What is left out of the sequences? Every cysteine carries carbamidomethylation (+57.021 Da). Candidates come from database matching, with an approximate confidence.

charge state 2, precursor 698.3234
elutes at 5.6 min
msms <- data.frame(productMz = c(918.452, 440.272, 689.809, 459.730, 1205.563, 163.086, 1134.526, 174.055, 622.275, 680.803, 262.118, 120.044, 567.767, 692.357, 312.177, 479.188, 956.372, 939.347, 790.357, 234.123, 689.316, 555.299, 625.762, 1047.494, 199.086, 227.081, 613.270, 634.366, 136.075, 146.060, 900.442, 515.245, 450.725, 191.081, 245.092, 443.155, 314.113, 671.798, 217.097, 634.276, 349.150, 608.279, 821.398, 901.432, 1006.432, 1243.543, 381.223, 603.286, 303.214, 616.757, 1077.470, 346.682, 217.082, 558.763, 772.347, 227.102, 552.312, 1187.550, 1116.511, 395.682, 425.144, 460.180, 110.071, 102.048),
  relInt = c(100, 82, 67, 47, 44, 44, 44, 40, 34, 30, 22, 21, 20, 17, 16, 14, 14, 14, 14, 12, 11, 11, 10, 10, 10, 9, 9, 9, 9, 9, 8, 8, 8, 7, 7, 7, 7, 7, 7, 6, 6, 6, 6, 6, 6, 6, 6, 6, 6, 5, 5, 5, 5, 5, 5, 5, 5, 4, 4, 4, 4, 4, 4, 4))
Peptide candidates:
1) W[+3.9949]ASEPEHDHRK, probability 90%
PTMs: oxidation to kynurenine on W1 | Chemical formula: C59H86N20O20 | Intensity explained: 67% | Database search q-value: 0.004 | Source protein: Cytochrome c1, heme protein, mitochondrial (CYC1, P08574) | Protein positions: 276-286 | Order not fixed by the main ion series: R10-K11
Interpreted peaks: y7+ = 918.452 | y3+ = 440.272 | parent-NH3++ = 689.809 | y7++ = 459.730 | y10+ = 1205.563 | a1+ = 163.086 | y9+ = 1134.526 | b2+ = 262.118 | y9++ = 567.767 | y5+ = 692.357 | internal PEHD = 479.188 | b8+ = 956.372 | a2+ = 234.123 | parent-H2O++ = 689.316 | y4+ = 555.299 | y8+ = 1047.494 | y7-H2O+ = 900.442 | y8-H2O++ = 515.245 | y7-H2O++ = 450.725 | b3+ = 349.150 | y6+ = 821.398 | y7-NH3+ = 901.432 | y10++ = 603.286 | y2+ = 303.214 | b10-NH3++ = 616.757 | y5++ = 346.682 | internal SE = 217.082 | y9-H2O++ = 558.763 | internal PEHDHR = 772.347 | internal EP = 227.102 | y10-H2O+ = 1187.550 | y9-H2O+ = 1116.511 | b4-H2O+ = 460.180 | imm. H = 110.071

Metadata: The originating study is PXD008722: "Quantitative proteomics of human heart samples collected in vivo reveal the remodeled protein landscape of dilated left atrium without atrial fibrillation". Sample organism: Homo sapiens. Recorded for this sample: material: right atrium biopsy; clinical group: mitral valve regurgitation; fraction: 10. Peptides were generated by digestion with trypsin. Acquisition: HCD on Q Exactive.